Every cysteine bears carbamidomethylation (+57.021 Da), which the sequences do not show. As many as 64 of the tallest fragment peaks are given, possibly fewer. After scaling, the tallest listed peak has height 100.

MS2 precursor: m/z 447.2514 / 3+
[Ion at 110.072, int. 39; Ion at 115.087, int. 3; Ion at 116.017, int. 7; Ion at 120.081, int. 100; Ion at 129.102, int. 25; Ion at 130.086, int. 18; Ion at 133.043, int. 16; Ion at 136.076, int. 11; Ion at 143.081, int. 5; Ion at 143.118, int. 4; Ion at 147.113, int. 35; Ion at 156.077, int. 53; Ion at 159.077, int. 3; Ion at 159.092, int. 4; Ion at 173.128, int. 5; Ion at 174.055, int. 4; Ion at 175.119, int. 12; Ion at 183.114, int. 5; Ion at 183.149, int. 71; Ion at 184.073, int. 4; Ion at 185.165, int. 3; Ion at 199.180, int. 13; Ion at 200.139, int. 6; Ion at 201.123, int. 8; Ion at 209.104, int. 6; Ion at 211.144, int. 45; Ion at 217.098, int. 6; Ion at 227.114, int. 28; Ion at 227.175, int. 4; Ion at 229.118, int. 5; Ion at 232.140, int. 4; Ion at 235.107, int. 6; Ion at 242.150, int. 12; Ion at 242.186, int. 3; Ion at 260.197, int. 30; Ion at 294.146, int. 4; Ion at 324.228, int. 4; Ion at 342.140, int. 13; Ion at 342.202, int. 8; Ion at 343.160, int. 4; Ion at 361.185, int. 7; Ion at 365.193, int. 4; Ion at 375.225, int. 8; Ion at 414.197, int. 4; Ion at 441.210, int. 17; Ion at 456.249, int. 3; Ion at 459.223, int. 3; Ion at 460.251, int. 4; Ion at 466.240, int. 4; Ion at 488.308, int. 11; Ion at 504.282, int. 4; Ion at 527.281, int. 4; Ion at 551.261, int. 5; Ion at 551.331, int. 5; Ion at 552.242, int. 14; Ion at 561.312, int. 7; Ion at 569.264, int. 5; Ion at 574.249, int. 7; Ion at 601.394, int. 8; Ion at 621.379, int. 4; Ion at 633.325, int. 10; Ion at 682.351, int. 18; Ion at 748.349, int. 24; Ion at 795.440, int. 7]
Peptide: NLHTLCLLDIK
ID confidence: very high, 99%
PTMs: only the fixed ones | Precursor error: -0.4 ppm | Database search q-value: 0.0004 | Stretches of unproven order: N1-H3, L5-C6
Annotated peaks:
[Ion at 110.072, int. 39 = imm H; Ion at 115.087, int. 3 = ?; Ion at 116.017, int. 7 = ?; Ion at 120.081, int. 100 = ?; Ion at 129.102, int. 25 = y1-H2O; Ion at 130.086, int. 18 = y1-NH3; Ion at 133.043, int. 16 = imm C(cam); Ion at 136.076, int. 11 = ?; Ion at 143.081, int. 5 = ?; Ion at 143.118, int. 4 = ?; Ion at 147.113, int. 35 = y1; Ion at 156.077, int. 53 = ?; Ion at 159.077, int. 3 = ?; Ion at 159.092, int. 4 = ?; Ion at 173.128, int. 5 = ?; Ion at 174.055, int. 4 = ?; Ion at 175.119, int. 12 = ?; Ion at 183.114, int. 5 = ?; Ion at 183.149, int. 71 = ?; Ion at 184.073, int. 4 = ?; Ion at 185.165, int. 3 = ?; Ion at 199.180, int. 13 = ?; Ion at 200.139, int. 6 = a2; Ion at 201.123, int. 8 = ?; Ion at 209.104, int. 6 = ?; Ion at 211.144, int. 45 = ?; Ion at 217.098, int. 6 = ?; Ion at 227.114, int. 28 = ?; Ion at 227.175, int. 4 = ?; Ion at 229.118, int. 5 = ?; Ion at 232.140, int. 4 = ?; Ion at 235.107, int. 6 = ?; Ion at 242.150, int. 12 = ?; Ion at 242.186, int. 3 = y2-H2O; Ion at 260.197, int. 30 = y2; Ion at 294.146, int. 4 = ?; Ion at 324.228, int. 4 = ?; Ion at 342.140, int. 13 = ?; Ion at 342.202, int. 8 = int. LLD; Ion at 343.160, int. 4 = ?; Ion at 361.185, int. 7 = ?; Ion at 365.193, int. 4 = b3; Ion at 375.225, int. 8 = y3; Ion at 414.197, int. 4 = ?; Ion at 441.210, int. 17 = ?; Ion at 456.249, int. 3 = ?; Ion at 459.223, int. 3 = ?; Ion at 460.251, int. 4 = ?; Ion at 466.240, int. 4 = b4; Ion at 488.308, int. 11 = y4; Ion at 504.282, int. 4 = ?; Ion at 527.281, int. 4 = ?; Ion at 551.261, int. 5 = ?; Ion at 551.331, int. 5 = ?; Ion at 552.242, int. 14 = ?; Ion at 561.312, int. 7 = b5-H2O; Ion at 569.264, int. 5 = ?; Ion at 574.249, int. 7 = ?; Ion at 601.394, int. 8 = y5; Ion at 621.379, int. 4 = ?; Ion at 633.325, int. 10 = ?; Ion at 682.351, int. 18 = ?; Ion at 748.349, int. 24 = ?; Ion at 795.440, int. 7 = ?]

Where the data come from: Species listed for the study: Spodoptera frugiperda and Trichoplusia ni. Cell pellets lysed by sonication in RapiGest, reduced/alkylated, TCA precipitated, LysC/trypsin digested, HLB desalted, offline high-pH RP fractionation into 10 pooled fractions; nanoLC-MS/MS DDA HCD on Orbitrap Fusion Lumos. Sample details: strain: Sf21; material: cells; extract: tryptic peptides, high pH reversed-phase prefractionated; method: MaxQuant Andromeda peak list, HCD FTMS. Digestion: trypsin. Fragments with a clear isotope pattern were recalculated as singly charged ions.